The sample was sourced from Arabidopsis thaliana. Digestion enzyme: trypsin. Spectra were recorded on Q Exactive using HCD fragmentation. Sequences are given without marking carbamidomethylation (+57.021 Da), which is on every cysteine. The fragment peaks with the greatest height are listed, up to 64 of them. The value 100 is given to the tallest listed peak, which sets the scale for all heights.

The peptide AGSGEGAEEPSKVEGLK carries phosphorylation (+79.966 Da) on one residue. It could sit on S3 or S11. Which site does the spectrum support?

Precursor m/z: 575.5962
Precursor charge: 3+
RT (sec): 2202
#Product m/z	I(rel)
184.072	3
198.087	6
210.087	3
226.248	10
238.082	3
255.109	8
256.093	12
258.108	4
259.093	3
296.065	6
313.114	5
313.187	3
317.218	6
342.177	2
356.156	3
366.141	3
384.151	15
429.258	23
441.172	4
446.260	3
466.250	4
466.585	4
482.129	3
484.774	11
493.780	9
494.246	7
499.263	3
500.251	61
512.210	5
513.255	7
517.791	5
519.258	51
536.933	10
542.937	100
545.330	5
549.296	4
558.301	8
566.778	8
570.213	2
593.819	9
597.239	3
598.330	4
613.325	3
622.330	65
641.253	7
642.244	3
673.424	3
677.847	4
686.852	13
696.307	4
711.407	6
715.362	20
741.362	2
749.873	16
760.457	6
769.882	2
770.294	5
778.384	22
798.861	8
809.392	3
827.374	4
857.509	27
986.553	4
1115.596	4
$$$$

On the basis of y8++ at 429.258, y12++ at 622.330 and y8 at 857.509, the site that fits is S3, not S11. S3 is the site: AGS(+79.97)GEGAEEPSKVEGLK.

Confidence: 0.99
Fragment ions: 542.937 is parent-H3PO4+++; 622.330 is y12++; 857.509 is y8; 429.258 is y8++; 778.384 is y16-H3PO4++; 715.362 is y14++; 749.873 is y15-H3PO4++; 384.151 is b5-H3PO4; 686.852 is y13++; 484.774 is y9-H2O++; 593.819 is y11++; 493.780 is y9++; 798.861 is y15++; 255.109 is b4-H3PO4; 558.301 is y10++; 641.253 is b8-H3PO4; 296.065 is b3; 760.457 is y7; 198.087 is b3-H3PO4; 317.218 is y3; 545.330 is y5; 770.294 is b9-H3PO4; 512.210 is b7-H3PO4; 986.553 is y9; 677.847 is y13-H2O++; 258.108 is internal EGA; 1115.596 is y10; 827.374 is y16++; 441.172 is b6-H3PO4; 549.296 is y10-H2O++; 259.093 is internal EE; 673.424 is y6; 613.325 is y12-H2O++; 446.260 is y4; 482.129 is b5; 313.187 is internal PSK